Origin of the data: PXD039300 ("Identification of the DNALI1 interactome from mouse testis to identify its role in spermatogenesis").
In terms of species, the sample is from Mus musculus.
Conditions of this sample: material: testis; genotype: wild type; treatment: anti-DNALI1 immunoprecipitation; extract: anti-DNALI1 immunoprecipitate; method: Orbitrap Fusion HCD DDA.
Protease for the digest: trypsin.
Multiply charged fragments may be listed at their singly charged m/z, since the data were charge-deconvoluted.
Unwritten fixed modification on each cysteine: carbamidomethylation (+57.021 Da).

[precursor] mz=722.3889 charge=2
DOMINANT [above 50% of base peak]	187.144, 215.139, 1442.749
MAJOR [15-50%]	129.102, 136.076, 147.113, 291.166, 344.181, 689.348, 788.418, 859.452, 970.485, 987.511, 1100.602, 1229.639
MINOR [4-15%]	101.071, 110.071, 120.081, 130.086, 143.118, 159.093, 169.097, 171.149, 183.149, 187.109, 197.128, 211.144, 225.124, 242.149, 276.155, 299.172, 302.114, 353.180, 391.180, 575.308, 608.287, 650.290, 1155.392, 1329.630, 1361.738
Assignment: TIEIQAVNALDEK
Estimated probability: 99%
Chemical formula: C62H106N16O23 | Precursor error: +1.1 ppm | Intensity explained: 66% | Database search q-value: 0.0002 | Species: Mus musculus | Order not shown by the fragments: T1-I2, A9-L10
Assigned peaks: y1 147.11; y2 276.16; y3 391.18; y5 575.31; y6 689.35; y7 788.42; y8 859.45; y9 987.51; y10 1100.60; y11 1229.64; b2 215.14; b3 344.18; y1-18 129.10; y1-17 130.09; y9-17 970.49; b2-18 197.13; a2 187.14; int(IQ) 242.15; int(QAV) 299.17; imm(Q) 101.07